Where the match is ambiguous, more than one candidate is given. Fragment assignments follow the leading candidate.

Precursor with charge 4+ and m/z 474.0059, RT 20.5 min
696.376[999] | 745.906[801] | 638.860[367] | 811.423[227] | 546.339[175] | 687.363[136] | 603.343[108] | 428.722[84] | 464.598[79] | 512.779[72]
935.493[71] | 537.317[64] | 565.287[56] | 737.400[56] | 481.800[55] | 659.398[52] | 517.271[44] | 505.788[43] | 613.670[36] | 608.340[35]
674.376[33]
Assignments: 481.80 = y7 2+, 603.34 = y9 2+ +DQ, 638.86 = y10 2+ +A, 696.38 = y11 2+ +D, 745.91 = y12 2+ +V, 811.42 = y13 2+ +M, 537.32 = y8-NH3 2+, 687.36 = y11-H2O 2+, 737.40 = y12-NH3 2+
Top candidate: SALMVDADQVEKFRKR (0.90)
Modified residues: none
Theoretical neutral mass: 1891.9938 Da
Mass error: +0.4 ppm
Share of listed intensity explained: 78%
Cleavages seen: 6 of 15
From protein: Large ribosomal subunit protein bL31c (RPL31, Q9FWS4)
Position in protein: 97-112
Precursor neutral mass: 1891.994 Da

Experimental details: The biological source of the sample is Arabidopsis thaliana. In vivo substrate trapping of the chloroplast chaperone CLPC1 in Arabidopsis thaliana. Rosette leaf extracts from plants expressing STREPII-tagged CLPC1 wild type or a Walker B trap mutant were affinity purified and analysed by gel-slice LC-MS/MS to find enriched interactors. Conditions of this sample: material: rosette leaf, StrepTactin affinity eluate. Digestion enzyme: trypsin. Acquired on Q Exactive.